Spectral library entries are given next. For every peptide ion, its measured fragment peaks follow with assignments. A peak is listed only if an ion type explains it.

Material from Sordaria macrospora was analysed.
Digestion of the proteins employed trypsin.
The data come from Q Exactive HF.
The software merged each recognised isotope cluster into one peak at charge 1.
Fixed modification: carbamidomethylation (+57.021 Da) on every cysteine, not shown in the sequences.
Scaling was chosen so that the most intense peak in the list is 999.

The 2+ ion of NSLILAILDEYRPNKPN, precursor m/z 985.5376
136.08	46	imm Y
199.18	40	internal-LI-CO
201.12	45	internal-SL
202.08	210	b2
212.10	93	y2-H2O
227.18	70	internal-LI
230.11	243	y2
287.17	184	a3
296.20	55	internal-SLI-H2O
297.16	180	b3-H2O
298.21	56	internal-ILA
314.21	53	internal-SLI
315.17	999	b3
340.20	63	y3-H2O
358.21	42	y3
400.26	39	a4
410.24	70	b4-H2O
411.23	58	b4-NH3
428.25	453	b4
524.31	44	b5-NH3
541.34	140	b5
569.31	113	y5
584.38	40	a6
594.36	86	b6-H2O
595.35	167	b6-NH3
612.37	320	b6
708.43	68	b7-NH3
871.45	55	y7-NH3
888.47	207	y7
1000.49	82	y8-NH3
1017.52	356	y8
1115.51	103	y9-NH3
1132.54	464	y9
1228.60	178	y10-NH3
1245.63	707	y10
1341.69	142	y11-NH3
1358.71	533	y11
1401.77	138	b12
1412.72	171	y12-NH3
1429.75	712	y12
1525.81	121	y13-NH3
1542.83	730	y13
1655.91	84	y14
1740.97	171	b15
1970.08	811	precursor
How sure: 0.99

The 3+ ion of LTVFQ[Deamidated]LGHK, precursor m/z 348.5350
74.06	30	y1²⁺
84.08	153	imm K-NH3
86.10	999	imm L/I
110.07	194	imm H
120.08	368	imm F
129.10	183	y1-H2O
130.09	73	y1-NH3
147.11	135	y1
167.09	40	internal-GH-CO
173.13	708	internal-TV-CO
183.11	64	internal-TV-H2O
187.14	115	a2
195.09	107	internal-GH
197.13	58	b2-H2O
201.12	144	internal-TV
215.14	54	b2
219.15	123	internal-VF-CO
247.14	29	internal-VF
266.16	44	y2-H2O
284.17	97	y2
296.20	43	b3-H2O
308.17	37	internal-LGH
341.19	148	y3
365.70	35	y6²⁺
454.28	185	y4
583.32	80	y5
730.39	264	y6
How sure: 0.99

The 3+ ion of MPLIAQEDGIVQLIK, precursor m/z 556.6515
129.10	140	y1-H2O
130.09	193	y1-NH3
147.11	268	y1
183.15	89	internal-PL-CO
185.17	135	internal-IV-CO
199.18	81	internal-LI-CO
200.10	74	internal-AQ
211.14	175	internal-PL
213.16	73	internal-IV
227.07	67	internal-ED-H2O
227.18	42	internal-LI
228.13	294	internal-VQ
242.15	52	internal-QL
245.08	38	internal-ED
260.20	204	y2
324.18	45	b3-H2O
324.23	207	internal-PLI
341.22	334	internal-IVQ
342.18	416	b3
373.28	197	y3
395.27	190	internal-PLIA
427.27	141	a4
454.31	50	internal-IVQL
455.27	268	b4
483.33	79	y4-H2O
484.31	146	y4-NH3
498.31	52	a5
501.34	236	y4
523.33	83	internal-PLIAQ
526.31	245	b5
600.41	999	y5
654.37	172	b6
713.49	75	y6
766.38	51	b7-NH3
770.52	250	y7
783.41	38	b7
885.55	132	y8
898.42	47	b8
938.44	40	b9-NH3
955.45	153	b9
1014.58	48	y9
1068.54	40	b10
How sure: 0.98

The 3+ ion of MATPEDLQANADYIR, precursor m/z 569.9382
136.08	177	imm Y
155.08	58	internal-AT-H2O
158.09	87	y1-NH3
171.11	41	internal-TP-CO
173.09	46	internal-AT
175.09	246	a2
175.12	405	y1
181.10	50	internal-TP-H2O
186.09	109	internal-AN
199.11	132	internal-TP
201.12	121	internal-DL-CO
203.09	260	b2
227.10	176	internal-PE
229.12	56	internal-DL
242.15	54	internal-LQ
245.08	49	internal-ED
271.18	83	y2-NH3
288.20	150	y2
304.13	187	b3
342.13	999	internal-PED
434.24	26	y3-NH3
443.18	217	internal-TPED
451.27	746	y3
455.22	124	internal-PEDL
566.29	432	y4
583.27	75	internal-PEDLQ
627.24	284	b6-H2O
637.33	532	y5
645.26	325	b6
734.35	164	y6-NH3
740.33	157	b7-H2O
751.37	747	y6
805.38	199	y7-NH3
822.41	996	y7
868.39	31	b8-H2O
932.46	88	y8-H2O
933.44	162	y8-NH3
950.47	230	y8
1178.57	71	y10
1387.66	33	y12-NH3
How sure: 0.99